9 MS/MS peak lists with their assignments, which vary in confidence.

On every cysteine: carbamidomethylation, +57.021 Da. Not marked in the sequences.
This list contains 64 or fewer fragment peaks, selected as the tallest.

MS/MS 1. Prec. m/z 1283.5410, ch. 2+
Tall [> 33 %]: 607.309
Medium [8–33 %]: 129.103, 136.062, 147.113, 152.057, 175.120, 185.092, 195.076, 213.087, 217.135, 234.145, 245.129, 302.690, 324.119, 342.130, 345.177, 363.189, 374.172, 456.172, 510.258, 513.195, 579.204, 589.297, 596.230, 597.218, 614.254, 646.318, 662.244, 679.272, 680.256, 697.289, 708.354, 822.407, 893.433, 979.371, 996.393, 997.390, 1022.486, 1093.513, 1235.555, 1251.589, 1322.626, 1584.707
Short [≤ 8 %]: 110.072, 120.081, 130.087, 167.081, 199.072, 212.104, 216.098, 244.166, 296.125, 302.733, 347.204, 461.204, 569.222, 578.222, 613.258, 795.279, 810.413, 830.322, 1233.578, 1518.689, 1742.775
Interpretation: S(ph)QSEQAIASPHDEMSLEPSDTAR
Probability: 0.50
Alternatives: SQS(ph)EQAIASPHDEMSLEPSDTAR 0.30; SQSEQAIAS(ph)PHDEMSLEPSDTAR 0.10
Taxon: Neurospora crassa
What each peak is, taking the likeliest candidate: y1 (175.120), y3 (347.204), y6 (646.318), y11 (1235.555), y14 (1584.707), y16 (1742.775), b6-H3PO4 (613.258), imm H (110.072)

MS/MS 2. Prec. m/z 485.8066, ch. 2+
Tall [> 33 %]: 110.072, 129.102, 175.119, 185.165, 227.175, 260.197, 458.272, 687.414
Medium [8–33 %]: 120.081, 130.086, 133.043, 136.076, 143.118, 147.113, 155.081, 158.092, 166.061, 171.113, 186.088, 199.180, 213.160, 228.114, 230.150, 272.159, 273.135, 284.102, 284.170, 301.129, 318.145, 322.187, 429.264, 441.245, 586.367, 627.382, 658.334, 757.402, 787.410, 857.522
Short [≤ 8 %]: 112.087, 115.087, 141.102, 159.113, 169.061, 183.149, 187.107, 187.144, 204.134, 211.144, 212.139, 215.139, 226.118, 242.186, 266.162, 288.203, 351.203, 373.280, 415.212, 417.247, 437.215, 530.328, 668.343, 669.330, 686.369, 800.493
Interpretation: LGITKPSVR
Probability: 0.99
Alternatives: none close
Calculated monoisotopic mass: 969.5971 Da | Backbone bonds with an ion: 6 of 8 | Taxon: Neurospora crassa
What each peak is: y1 (175.119), y4 (458.272), y5 (586.367), y6 (687.414), y7 (800.493), y8 (857.522), y8^2+ (429.264), b2 (171.113), y1-NH3 (158.092), y4-NH3 (441.245), a2 (143.118), int. GIT (272.159), imm R-NH3 (112.087)

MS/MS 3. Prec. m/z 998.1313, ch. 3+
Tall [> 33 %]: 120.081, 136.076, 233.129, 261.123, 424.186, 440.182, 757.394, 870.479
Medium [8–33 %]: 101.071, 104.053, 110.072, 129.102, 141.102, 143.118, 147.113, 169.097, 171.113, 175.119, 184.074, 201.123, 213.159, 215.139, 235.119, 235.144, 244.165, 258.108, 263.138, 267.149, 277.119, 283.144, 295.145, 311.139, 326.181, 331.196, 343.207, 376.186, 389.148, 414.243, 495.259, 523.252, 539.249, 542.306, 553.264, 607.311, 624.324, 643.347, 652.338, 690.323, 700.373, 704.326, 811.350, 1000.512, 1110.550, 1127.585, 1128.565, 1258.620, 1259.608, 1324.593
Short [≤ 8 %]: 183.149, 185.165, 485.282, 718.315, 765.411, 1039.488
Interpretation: IGSSGGGDAVDREYEQLMQELGGTGAAPAR
Probability: 0.90
Alternatives: none close
Calculated monoisotopic mass: 2991.3992 Da | Backbone bonds with an ion: 13 of 29 | Taxon: Neurospora crassa
What each peak is: y1 (175.119), y3 (343.207), y4 (414.243), y5 (485.282), y6 (542.306), y7 (643.347), y8 (700.373), y9 (757.394), y10 (870.479), y12 (1127.585), y13 (1258.620), b2 (171.113), b16^2+ (811.350), y3-NH3 (326.181), y6-NH3^2+ (263.138), y12-NH3 (1110.550), a2 (143.118), int. MQE (389.148), imm Q (101.071), imm M (104.053), imm Y (136.076)

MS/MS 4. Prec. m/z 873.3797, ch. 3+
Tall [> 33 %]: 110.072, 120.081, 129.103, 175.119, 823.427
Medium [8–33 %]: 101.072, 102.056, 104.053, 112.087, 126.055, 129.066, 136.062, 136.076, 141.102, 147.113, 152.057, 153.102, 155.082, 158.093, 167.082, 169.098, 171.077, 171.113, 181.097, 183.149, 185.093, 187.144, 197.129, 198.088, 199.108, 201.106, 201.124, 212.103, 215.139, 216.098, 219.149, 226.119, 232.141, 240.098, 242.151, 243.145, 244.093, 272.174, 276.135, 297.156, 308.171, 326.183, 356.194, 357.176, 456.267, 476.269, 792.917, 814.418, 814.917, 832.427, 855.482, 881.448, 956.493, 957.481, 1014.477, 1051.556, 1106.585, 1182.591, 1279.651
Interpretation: KNT(ph)PS(ph)PTMANHPMGLGGGFTISSR
Probability: 0.70
Alternatives: KNT(ph)PSPT(ph)MANHPMGLGGGFTISSR 0.15
Taxon: Neurospora crassa
What each peak is, taking the likeliest candidate: y1 (175.119), y9 (881.448), y11 (1051.556), y12 (1182.591), y13 (1279.651), b2 (243.145), y1-NH3 (158.093), b2-NH3 (226.119), b3-H3PO4 (326.183), imm M (104.053), imm H (110.072), imm R-NH3 (112.087), imm F (120.081)

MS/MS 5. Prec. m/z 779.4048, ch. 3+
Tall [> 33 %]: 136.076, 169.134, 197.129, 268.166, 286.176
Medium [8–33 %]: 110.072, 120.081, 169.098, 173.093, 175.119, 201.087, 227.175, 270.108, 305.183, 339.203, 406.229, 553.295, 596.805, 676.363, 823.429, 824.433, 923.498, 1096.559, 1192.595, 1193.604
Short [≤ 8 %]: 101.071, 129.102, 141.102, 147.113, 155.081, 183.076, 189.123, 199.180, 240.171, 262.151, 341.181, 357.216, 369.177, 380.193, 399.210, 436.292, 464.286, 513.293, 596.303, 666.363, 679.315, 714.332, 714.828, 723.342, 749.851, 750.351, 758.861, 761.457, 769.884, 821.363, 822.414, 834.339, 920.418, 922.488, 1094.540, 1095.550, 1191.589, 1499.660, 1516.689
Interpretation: QDDLNAGHPGQGLAAAPVAPVAPVA
Probability: 0.60
Alternatives: none close
What each peak is: y2 (189.123), y3 (286.176), y4 (357.216), b15^2+ (723.342), b16^2+ (758.861), y3-H2O (268.166), y4-H2O (339.203), b8-NH3 (834.339), b14-NH3^2+ (679.315), b15-H2O^2+ (714.332), b15-NH3^2+ (714.828), b16-H2O^2+ (749.851), b16-NH3^2+ (750.351), a1 (101.071), imm H (110.072)

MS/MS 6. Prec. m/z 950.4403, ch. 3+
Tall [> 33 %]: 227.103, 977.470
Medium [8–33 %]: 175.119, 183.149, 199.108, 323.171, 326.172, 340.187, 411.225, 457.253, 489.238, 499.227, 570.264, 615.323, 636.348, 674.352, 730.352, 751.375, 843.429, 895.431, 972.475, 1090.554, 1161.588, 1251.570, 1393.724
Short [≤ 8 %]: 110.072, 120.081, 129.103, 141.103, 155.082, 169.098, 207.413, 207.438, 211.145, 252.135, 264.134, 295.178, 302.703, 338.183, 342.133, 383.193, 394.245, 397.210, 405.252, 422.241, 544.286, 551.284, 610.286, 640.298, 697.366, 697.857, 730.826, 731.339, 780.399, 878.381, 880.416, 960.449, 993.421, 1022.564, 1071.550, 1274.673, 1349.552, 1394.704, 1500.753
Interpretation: GRSES(ph)APIDANGNPELALPEDANIYR
Probability: 0.60
Alternatives: GRS(ph)ESAPIDANGNPELALPEDANIYR 0.40
Taxon: Neurospora crassa
What each peak is, taking the likeliest candidate: y1 (175.119), y2 (338.183), y5 (636.348), y6 (751.375), y7 (880.416), y8 (977.470), y8^2+ (489.238), y9 (1090.554), y10 (1161.588), y11 (1274.673), b8 (878.381), b13 (1349.552), y8-NH3 (960.449), b5-H3PO4 (499.227), b6-H3PO4 (570.264), b8-H3PO4 (780.399), b9-H3PO4 (895.431), b13-H3PO4 (1251.570), int. AP-CO (141.103), int. AP (169.098), int. PI-CO (183.149), int. PE-CO (199.108), int. PI (211.145), int. PE (227.103), int. PID (326.172), int. PEL (340.187), int. PED (342.133), int. APID (397.210), int. PELA (411.225), int. PEDANI (640.298)

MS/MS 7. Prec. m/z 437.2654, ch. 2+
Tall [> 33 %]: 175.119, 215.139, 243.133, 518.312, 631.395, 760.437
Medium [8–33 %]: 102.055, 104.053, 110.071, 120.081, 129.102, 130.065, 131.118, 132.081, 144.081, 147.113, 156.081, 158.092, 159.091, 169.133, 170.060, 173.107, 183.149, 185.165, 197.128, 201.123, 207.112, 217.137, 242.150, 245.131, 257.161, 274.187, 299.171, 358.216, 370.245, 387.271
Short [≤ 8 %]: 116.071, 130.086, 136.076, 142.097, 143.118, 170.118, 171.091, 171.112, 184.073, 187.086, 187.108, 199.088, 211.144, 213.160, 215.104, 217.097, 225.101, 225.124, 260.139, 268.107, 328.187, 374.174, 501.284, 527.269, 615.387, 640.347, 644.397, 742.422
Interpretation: LEIMLVR
Probability: 0.99
Alternatives: none close
Calculated monoisotopic mass: 872.5154 Da | Backbone bonds with an ion: 6 of 6 | Taxon: Neurospora crassa
What each peak is: y1 (175.119), y2 (274.187), y3 (387.271), y4 (518.312), y5 (631.395), y6 (760.437), b2 (243.133), y1-NH3 (158.092), y2-NH3 (257.161), y3-NH3 (370.245), y4-NH3 (501.284), y6-H2O (742.422), b2-H2O (225.124), a2 (215.139), int. LV-CO (185.165), int. LV (213.160), int. IM-CO (217.137), int. IM (245.131), int. IML (358.216), int. EIM (374.174), imm E (102.055), imm M (104.053)

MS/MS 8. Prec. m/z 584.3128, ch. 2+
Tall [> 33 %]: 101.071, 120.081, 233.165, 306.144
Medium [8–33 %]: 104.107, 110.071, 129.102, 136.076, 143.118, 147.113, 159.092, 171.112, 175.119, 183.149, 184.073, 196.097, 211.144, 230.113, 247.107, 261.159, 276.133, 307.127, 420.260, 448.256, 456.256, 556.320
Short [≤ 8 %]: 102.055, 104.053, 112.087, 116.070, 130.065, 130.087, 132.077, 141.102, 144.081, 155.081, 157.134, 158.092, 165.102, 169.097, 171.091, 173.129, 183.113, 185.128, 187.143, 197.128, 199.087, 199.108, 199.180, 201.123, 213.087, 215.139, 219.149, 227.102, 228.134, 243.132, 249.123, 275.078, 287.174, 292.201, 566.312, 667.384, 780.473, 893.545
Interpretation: NCILEILHR
Probability: 0.55
Alternatives: none close
What each peak is: y1 (175.119), y5 (667.384), y6 (780.473), y7 (893.545), b2 (275.078), y1-NH3 (158.092), y4-NH3^2+ (261.159), imm E (102.055), imm H (110.071), imm R-NH3 (112.087)

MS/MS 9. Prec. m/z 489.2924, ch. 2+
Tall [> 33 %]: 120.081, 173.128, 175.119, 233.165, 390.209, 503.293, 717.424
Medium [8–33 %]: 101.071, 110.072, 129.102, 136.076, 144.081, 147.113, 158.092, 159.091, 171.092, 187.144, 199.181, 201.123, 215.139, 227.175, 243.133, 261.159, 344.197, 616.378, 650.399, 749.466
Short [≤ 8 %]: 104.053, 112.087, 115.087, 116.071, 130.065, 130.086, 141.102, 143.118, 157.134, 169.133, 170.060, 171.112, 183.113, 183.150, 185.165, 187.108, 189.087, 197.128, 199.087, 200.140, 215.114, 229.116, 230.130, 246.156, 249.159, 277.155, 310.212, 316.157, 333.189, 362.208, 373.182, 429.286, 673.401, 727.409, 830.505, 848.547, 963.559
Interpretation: FLTLIGTGR
Probability: 0.99
Alternatives: none close
Calculated monoisotopic mass: 976.5706 Da | Backbone bonds with an ion: 7 of 8 | Taxon: Neurospora crassa
What each peak is: y1 (175.119), y3 (333.189), y4 (390.209), y5 (503.293), y6 (616.378), y7 (717.424), y8 (830.505), b2 (261.159), b3 (362.208), y1-NH3 (158.092), y2-NH3 (215.114), y3-NH3 (316.157), y4-NH3 (373.182), b3-H2O (344.197), a2 (233.165), int. IG-CO (143.118), int. IG (171.112), int. LT-CO (187.144), int. LT-H2O (197.128), int. LI-CO (199.181), int. LT (215.139), int. LI (227.175), imm R-NH3 (112.087), imm F (120.081)

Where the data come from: Taxonomy: Neurospora crassa. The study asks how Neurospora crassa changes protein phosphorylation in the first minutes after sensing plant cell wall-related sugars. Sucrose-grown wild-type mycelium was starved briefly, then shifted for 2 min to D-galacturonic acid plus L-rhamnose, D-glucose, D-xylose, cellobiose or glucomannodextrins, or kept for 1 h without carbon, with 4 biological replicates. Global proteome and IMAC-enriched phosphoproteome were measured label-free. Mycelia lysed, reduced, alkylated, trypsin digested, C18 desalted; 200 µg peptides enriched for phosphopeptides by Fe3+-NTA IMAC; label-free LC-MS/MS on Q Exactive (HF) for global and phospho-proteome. Peptides were produced with trypsin as the protease.